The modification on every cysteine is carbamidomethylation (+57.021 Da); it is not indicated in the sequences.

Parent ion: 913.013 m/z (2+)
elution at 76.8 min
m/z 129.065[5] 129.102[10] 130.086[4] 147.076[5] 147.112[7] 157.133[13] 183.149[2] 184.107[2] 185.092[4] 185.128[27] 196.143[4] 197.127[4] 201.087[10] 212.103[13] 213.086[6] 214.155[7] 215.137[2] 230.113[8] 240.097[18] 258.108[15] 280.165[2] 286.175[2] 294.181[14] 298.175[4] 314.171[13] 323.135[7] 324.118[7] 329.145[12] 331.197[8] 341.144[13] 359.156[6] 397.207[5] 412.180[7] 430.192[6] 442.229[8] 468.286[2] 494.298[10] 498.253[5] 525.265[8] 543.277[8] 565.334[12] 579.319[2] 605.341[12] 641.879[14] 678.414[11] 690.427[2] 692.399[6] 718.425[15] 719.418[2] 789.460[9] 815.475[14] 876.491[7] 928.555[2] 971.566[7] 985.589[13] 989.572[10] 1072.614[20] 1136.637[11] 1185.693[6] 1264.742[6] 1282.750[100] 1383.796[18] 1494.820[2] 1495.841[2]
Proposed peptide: LAEQTPLSGLHIASLFK
Reliability: almost certain, 99%
Alternatives: none found
Modified residues: none | Chemical formula: C84H137N21O24 | Monoisotopic mass: 1824.0145 Da | Explained intensity: 76% | Protein match: aldehyde dehydrogenase (NAD(+)) (DPMN_103504, A0A9D4HA63) | Species: Dreissena polymorpha | Precursor neutral mass: 1824.011 Da
Fragment assignments: 1282.750 [y(12)] | 185.128 [b(2)] | 1072.614 [y(10)] | 240.097 [int(EQ-18)] | 1383.796 [y(13)] | 258.108 [int(EQ)] | 641.879 [y(12)^2] | 815.475 [y(7)] | 294.181 [y(2)] | 985.589 [y(9)] | 341.144 [int(EQT-18)] | 157.133 [a(2)] | 314.171 [b(3)] | 212.103 [int(QT-18)] | 605.341 [int(PLSGLH)] | 565.334 [y(5)] | 329.145 [int(AEQ)] | 678.414 [y(6)] | 129.102 [y(1)-18] | 494.298 [y(4)] | 201.087 [int(AE)] | 543.277 [b(5)] | 525.265 [b(5)-18] | 442.229 [b(4)] | 230.113 [int(QT)] | 147.112 [y(1)] | 1264.742 [y(12)-18] | 1185.693 [y(11)] | 692.399 [y(13)^2] | 359.156 [int(EQT)] | 430.192 [int(AEQT)] | 130.086 [y(1)-17] | 298.175 [int(PLS)] | 1494.820 [y(14)-17] | 286.175 [a(3)] | 928.555 [y(8)] | 280.165 [int(PLS-18)]

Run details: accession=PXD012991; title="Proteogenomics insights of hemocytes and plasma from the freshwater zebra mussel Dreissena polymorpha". This sample is of Dreissena polymorpha origin. Peptides were generated by digestion with trypsin. Source instrument: Q Exactive.